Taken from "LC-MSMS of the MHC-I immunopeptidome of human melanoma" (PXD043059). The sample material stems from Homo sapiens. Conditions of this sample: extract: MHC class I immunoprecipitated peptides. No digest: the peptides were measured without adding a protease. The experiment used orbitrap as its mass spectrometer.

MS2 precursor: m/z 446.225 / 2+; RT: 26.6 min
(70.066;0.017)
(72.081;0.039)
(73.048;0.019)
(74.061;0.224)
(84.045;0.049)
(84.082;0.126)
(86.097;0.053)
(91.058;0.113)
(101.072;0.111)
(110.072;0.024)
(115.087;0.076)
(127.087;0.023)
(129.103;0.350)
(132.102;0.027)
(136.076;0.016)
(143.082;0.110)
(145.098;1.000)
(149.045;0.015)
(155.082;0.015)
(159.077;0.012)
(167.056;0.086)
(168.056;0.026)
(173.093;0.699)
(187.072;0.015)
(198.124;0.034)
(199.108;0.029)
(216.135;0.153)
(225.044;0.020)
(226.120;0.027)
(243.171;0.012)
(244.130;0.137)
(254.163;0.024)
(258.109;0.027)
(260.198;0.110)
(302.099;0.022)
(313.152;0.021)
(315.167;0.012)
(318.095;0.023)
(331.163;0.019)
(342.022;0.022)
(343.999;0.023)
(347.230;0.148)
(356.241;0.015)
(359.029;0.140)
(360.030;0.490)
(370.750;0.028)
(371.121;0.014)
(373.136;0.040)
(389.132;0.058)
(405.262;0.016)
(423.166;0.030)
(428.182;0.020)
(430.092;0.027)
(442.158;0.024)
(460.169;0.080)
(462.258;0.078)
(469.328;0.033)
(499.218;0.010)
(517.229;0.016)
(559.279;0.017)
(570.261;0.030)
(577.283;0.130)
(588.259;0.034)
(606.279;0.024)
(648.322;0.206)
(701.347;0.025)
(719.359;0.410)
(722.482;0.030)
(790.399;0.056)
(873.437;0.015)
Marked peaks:
y1 +L 132.102
y2 +K 260.198
y3 +S 347.230
y4 +D 462.258
y5 +D 577.283
y6 +A 648.322
y7 +A 719.359
y8 +A 790.399
b2 +TA 173.093
b3 +A 244.130
b4 +A 315.167
y2-NH3 243.171
y5-H2O 559.279
y7-H2O 701.347
b2-H2O 155.082
b3-H2O 226.120
a1 74.061
a2 145.098
a3 216.135
internal AA-CO 115.087
internal AA 143.082
internal AD-CO 159.077
internal AD 187.072
internal AAD 258.109
internal ADD 302.099
internal DSK-H2O 313.152
internal DDS 318.095
internal DSK 331.163
internal AADD 373.136
internal ADDS 389.132
immonium K-NH3 84.082
immonium L/I 86.097
Putative peptide: TAAADDSKL (confidence 99%)
Mods: none | Elemental formula: C36H62N10O16 | Calculated monoisotopic mass: 890.4345 Da | Bond coverage: 8 of 8 | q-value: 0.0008 | Protein: Chromodomain Y-like protein (CDYL, Q9Y232) | Precursor neutral mass: 890.435 Da | Order not shown by the fragments: none